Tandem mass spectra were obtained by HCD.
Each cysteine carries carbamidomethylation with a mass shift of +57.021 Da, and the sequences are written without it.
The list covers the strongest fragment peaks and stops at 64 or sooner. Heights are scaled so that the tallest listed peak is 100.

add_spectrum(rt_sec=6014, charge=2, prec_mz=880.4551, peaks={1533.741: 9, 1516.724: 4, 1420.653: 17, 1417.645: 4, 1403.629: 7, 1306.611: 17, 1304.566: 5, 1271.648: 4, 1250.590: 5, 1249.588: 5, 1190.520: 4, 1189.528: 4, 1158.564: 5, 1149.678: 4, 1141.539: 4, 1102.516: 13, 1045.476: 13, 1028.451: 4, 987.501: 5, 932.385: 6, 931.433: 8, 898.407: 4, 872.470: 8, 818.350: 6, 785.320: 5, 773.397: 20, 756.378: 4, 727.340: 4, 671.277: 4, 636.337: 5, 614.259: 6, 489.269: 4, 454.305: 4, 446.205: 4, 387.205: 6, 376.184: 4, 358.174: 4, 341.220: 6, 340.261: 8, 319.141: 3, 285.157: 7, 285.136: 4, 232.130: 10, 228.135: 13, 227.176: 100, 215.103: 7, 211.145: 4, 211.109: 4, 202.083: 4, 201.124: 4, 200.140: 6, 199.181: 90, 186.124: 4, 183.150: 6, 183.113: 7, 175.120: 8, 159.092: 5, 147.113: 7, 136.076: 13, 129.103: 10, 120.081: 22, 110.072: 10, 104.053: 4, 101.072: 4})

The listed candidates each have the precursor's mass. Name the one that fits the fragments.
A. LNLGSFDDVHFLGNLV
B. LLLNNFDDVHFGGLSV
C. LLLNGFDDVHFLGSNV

C, that is, LLLNGFDDVHFLGSNV. Count the b and y ions that match: 2 for A, 7 for B and 15 for C.

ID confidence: 99%
Ions assigned: 110.072 Imm-H; 120.081 Imm-F; 199.181 a2; 200.140 int LN-CO; 202.083 int SN; 215.103 y2-NH3; 227.176 b2; 228.135 int LN; 232.130 y2; 285.136 int HF; 285.157 int LNG; 319.141 int NGF; 340.261 b3; 341.220 int LLN; 358.174 y4-H2O; 376.184 y4; 454.305 b4; 489.269 y5; 636.337 y6; 773.397 y7; 872.470 y8; 1102.516 y10; 1249.588 y11; 1250.590 y11 isotope; 1271.648 b11; 1306.611 y12; 1403.629 y13-NH3; 1420.653 y13; 1516.724 y14-NH3; 1533.741 y14